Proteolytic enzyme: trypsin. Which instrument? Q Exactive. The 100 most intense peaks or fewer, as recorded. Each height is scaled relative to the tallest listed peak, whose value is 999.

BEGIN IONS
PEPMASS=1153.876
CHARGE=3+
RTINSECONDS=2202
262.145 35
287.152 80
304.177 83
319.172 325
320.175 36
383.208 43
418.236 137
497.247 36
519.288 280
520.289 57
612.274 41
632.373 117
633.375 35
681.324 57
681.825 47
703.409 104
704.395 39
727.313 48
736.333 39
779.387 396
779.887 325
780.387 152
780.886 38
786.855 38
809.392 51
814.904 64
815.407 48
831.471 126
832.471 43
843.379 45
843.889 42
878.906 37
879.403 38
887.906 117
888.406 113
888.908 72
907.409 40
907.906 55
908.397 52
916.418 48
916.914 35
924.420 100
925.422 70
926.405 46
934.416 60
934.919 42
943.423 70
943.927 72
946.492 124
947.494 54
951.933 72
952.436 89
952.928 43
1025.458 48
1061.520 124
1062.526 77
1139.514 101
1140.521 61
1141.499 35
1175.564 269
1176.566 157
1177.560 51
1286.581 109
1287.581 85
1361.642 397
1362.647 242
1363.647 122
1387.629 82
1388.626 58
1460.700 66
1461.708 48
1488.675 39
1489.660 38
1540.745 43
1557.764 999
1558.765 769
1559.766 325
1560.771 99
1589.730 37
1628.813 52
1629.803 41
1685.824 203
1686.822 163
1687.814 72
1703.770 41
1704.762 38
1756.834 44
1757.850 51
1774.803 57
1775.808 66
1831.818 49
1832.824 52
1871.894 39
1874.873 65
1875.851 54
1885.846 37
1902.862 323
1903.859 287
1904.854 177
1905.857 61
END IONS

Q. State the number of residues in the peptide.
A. 32 residues.

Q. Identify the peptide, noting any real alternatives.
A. FRPSSSFDTNFTTTNAGAPVWNDDQALTVGSR - secure

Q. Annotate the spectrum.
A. 1557.764 y14, 1558.765 y14 13C, 1361.642 y12, 779.387 y14²⁺, 1559.766 y14 13C2, 319.172 y3, 779.887 y14²⁺ 13C, 1902.862 b18, 1903.859 b18 13C, 519.288 y5, 1175.564 y11, 1362.647 y12 13C, 1685.824 y16, 1904.854 b18 13C2, 1686.822 y16 13C, 1176.566 y11 13C, 780.387 y14²⁺ 13C2, 418.236 y4, 831.471 y8, 1061.520 y10, 946.492 y9, 1363.647 y12 13C2, 887.906 b16²⁺, 632.373 y6, 888.406 b16²⁺ 13C, 1286.581 b11, 703.409 y7, 1139.514 b10, 924.420 b8, 1560.771 y14 13C3, 952.436 b18²⁺ 13C, 1287.581 b11 13C, 304.177 b2, 1387.629 b12, 287.152 b2-NH3, 1062.526 y10 13C, 943.927 b18-NH3²⁺ 13C, 951.933 b18²⁺, 888.908 b16²⁺ 13C2, 1687.814 y16 13C2, 925.422 b8 13C, 943.423 b18-NH3²⁺, 1775.808 b16 13C, 1460.700 y13, 1874.873 a18, 814.904 y15²⁺, 1140.521 b10 13C, 1905.857 b18 13C3, 1388.626 b12 13C, 681.324 y12²⁺, 1774.803 b16, 520.289 y5 13C, 907.906 b17-NH3²⁺, 947.494 y9 13C, 1832.824 b17 13C, 1628.813 y15, 1177.560 y11 13C2, 809.392 b7, 1831.818 b17, 1025.458 b9, 916.418 b17²⁺, 815.407 y15²⁺ 13C, 1461.708 y13 13C, 681.825 y12²⁺ 13C, 843.379 b15-H2O²⁺, 1540.745 y14-NH3, 832.471 y8 13C, 383.208 int(PVW), 612.274 int(PVWND), 1629.803 y15 13C, 1703.770 b15, 736.333 b13-NH3²⁺, 1488.675 b13, 879.403 b16-H2O²⁺ 13C, 786.855 b14-NH3²⁺, 780.886 y14²⁺ 13C3, 1704.762 b15 13C, 878.906 b16-H2O²⁺, 1885.846 b18-NH3, 1589.730 b14, 497.247 int(PVWN), 320.175 y3 13C, 633.375 y6 13C, 916.914 b17²⁺ 13C

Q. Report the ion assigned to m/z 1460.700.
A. m/z: 1460.700 | Ion: y13 | Description: the last 13 residues (VWNDDQALTVGSR), charge 1+

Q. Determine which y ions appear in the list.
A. y3, y4, y5, y6, y7, y8, y9, y10, y11, y12, y13, y14, y15 and y16.

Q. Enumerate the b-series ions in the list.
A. b2, b7, b8, b9, b10, b11, b12, b13, b14, b15, b16, b17 and b18.